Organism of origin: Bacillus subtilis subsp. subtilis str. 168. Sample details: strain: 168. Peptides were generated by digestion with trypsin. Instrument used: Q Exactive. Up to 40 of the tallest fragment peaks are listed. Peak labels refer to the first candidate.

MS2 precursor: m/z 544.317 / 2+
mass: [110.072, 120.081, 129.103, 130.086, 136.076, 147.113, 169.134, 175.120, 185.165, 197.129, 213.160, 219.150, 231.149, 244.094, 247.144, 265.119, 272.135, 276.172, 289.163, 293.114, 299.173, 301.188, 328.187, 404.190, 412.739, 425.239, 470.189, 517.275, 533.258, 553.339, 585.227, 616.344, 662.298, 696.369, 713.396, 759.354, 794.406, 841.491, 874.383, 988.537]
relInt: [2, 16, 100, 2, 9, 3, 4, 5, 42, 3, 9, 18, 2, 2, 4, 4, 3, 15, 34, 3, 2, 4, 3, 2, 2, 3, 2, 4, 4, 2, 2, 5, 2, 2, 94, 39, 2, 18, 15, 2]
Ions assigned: 175.120 [y1]; 289.163 [y2]; 404.190 [y3]; 517.275 [y4]; 616.344 [y5]; 713.396 [y6]; 841.491 [y7]; 247.144 [b2]; 272.135 [y2-NH3]; 696.369 [y6-NH3]; 412.739 [y7-NH3²⁺]; 219.150 [a2]; 169.134 [PV-CO internal]; 185.165 [VI-CO internal]; 197.129 [PV internal]; 213.160 [VI internal]; 276.172 [FK internal]; 328.187 [VID internal]; 425.239 [PVID internal]; 120.081 [imm F]
Candidate sequences:
  VFKPVIDNR (very high)
Modifications: none | Calculated mass: 1086.6186 Da | Protein match: Thymidine kinase (tdk, Q03221) | Location: 41-49 | Taxon: Bacillus subtilis